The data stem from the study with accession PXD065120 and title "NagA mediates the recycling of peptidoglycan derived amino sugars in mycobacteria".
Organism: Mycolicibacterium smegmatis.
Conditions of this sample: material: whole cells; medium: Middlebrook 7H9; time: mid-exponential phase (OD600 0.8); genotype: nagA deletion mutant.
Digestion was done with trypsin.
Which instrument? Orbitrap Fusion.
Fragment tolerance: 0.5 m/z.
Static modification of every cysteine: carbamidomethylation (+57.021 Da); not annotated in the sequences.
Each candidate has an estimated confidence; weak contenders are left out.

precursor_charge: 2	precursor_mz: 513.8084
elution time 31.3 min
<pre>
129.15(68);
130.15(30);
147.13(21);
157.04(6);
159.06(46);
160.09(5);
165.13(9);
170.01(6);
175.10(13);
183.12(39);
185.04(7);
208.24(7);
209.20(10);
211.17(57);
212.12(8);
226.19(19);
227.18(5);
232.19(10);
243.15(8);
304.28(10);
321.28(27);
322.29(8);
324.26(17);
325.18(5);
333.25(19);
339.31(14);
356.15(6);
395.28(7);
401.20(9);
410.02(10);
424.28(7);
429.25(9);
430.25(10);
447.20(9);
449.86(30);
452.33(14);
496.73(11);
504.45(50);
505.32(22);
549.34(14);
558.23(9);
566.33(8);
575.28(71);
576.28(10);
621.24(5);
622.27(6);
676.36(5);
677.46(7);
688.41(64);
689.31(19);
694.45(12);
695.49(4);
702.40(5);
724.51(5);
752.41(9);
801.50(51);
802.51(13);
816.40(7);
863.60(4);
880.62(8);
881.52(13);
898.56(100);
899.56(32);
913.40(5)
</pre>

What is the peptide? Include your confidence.
KPLIAGNWK
Estimated confidence: secure
Could also be: none

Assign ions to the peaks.
129.15 (y1-H2O), 147.13 (y1), 159.06 (immonium W), 208.24 (b2-H2O), 209.20 (b2-NH3), 226.19 (b2), 321.28 (b3-H2O), 333.25 (y2), 339.31 (b3), 401.20 (y7(2+)), 424.28 (a4), 429.25 (y3-H2O), 430.25 (y3-NH3), 447.20 (y3), 449.86 (y8(2+)), 452.33 (b4), 575.28 (y5), 576.28 (y5 isotope), 676.36 (b7-H2O), 677.46 (b7-NH3), 688.41 (y6), 689.31 (y6 isotope), 694.45 (b7), 695.49 (b7 isotope), 801.50 (y7), 802.51 (y7 isotope), 863.60 (b8-NH3), 880.62 (b8), 881.52 (y8-NH3), 898.56 (y8), 899.56 (y8 isotope)

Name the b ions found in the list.
b2, b3, b4, b7 and b8.

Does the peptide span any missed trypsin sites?
Missed cleavages: none.

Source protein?
Triosephosphate isomerase (tpiA, A0QWW4), residues 4 to 12.

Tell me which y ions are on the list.
y1, y2, y3, y5, y6, y7 and y8.